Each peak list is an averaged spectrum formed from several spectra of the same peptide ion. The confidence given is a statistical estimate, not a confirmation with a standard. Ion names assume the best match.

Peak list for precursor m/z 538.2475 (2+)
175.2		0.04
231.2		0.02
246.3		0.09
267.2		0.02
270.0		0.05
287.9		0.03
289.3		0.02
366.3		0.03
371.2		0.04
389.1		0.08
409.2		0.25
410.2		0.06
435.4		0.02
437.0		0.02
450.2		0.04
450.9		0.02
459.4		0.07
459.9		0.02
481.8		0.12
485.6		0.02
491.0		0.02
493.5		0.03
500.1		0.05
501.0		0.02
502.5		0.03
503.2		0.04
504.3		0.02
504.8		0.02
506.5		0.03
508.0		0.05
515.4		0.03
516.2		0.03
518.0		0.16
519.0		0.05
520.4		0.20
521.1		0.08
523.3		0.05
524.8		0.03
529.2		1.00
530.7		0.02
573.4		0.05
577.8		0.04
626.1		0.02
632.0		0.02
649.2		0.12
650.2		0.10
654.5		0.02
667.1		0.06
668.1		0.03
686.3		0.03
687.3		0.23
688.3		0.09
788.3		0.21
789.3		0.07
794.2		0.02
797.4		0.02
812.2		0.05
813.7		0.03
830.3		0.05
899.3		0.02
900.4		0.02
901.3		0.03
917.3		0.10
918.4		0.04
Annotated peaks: precursor-H2O++ at 529.2 | y3+ at 409.2 | y5+ at 687.3 | y6+ at 788.3 | b6-H2O+ at 649.2 | y7+ at 917.3 | y2+ at 246.3 | y5+ 13C at 688.3 | b4+ at 389.1 | y6+ 13C at 789.3 | y3+ 13C at 410.2 | b7+ at 830.3 | b7-H2O+ at 812.2 | b3-H2O+ at 270.0 | b4-H2O+ at 371.2 | y7+ 13C at 918.4 | y1+ at 175.2 | b8+ at 901.3 | y7-H2O+ at 899.3
Possible identities:
- ASETFMYAR (very strong)
Chemical formula: C47H70N12O15S | Calculated monoisotopic mass: 1074.4804 Da | Protein: Thiosulfate sulfurtransferase YnjE (ynjE, P78067) | Protein's organism: Escherichia coli | Residues the ladder does not order: A1-S2, F5-M6

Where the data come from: Derived from Escherichia coli. MS2 fragmentation method: CID. MS2 resolution: low (0.5 m/z tolerance).